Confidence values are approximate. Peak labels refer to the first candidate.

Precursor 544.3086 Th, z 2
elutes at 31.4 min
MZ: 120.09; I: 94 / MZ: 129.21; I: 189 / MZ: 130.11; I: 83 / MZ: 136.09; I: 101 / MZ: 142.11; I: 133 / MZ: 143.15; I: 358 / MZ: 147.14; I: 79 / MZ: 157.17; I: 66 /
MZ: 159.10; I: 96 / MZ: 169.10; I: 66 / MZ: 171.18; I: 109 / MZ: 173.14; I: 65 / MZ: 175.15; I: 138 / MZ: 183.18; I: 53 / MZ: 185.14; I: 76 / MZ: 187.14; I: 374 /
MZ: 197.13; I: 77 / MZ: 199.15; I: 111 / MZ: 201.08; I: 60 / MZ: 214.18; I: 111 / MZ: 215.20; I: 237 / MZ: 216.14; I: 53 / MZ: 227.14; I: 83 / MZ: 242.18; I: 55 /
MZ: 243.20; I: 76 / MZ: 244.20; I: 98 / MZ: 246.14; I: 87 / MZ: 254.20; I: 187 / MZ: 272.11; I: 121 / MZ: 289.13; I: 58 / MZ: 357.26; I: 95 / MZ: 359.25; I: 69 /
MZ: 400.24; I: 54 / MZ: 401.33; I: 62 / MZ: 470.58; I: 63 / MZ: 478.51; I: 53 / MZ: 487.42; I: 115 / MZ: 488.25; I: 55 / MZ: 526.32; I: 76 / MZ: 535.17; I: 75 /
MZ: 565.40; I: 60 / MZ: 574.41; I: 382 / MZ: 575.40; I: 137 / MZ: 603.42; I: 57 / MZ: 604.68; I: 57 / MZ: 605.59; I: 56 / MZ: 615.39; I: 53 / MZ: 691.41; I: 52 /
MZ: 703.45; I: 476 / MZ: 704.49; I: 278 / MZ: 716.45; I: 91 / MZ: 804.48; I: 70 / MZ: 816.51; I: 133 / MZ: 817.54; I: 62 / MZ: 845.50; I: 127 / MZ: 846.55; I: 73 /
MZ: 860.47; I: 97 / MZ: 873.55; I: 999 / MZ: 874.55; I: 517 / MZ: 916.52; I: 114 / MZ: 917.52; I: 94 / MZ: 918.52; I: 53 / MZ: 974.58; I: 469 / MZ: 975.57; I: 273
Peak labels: 175.15 -> y1 +R, 246.14 -> y2 +A, 359.25 -> y3 +L, 487.42 -> y4 +Q, 574.41 -> y5 +S, 703.45 -> y6 +E, 816.51 -> y7 +L, 873.55 -> y8 +G, 974.58 -> y9 +T, 215.20 -> b2 +IT, 272.11 -> b3 +G, 157.17 -> y1-H2O, 197.13 -> b2-H2O, 254.20 -> b3-H2O, 187.14 -> a2, 244.20 -> a3, 357.26 -> a4, 575.40 -> y5 isotope, 704.49 -> y6 isotope, 817.54 -> y7 isotope, 874.55 -> y8 isotope, 975.57 -> y9 isotope
Rank 1: ITGLESQLAR (prob. 99%)
Modified residues: none
Protein: Rootletin-like coiled-coil domain-containing protein (A0A913X998)
Protein's organism: Exaiptasia diaphana

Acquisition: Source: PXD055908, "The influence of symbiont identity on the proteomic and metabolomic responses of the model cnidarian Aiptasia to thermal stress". Taxonomy: Exaiptasia diaphana. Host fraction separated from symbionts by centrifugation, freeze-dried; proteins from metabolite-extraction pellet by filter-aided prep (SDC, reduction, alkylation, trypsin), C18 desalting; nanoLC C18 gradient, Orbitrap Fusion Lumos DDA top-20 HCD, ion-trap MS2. Recorded for this sample: material: host tissue fraction (symbionts removed). The peptides result from digestion with trypsin. Fragmentation by HCD; spectra measured on Orbitrap Fusion Lumos. MS2 resolution: low (0.5 m/z tolerance).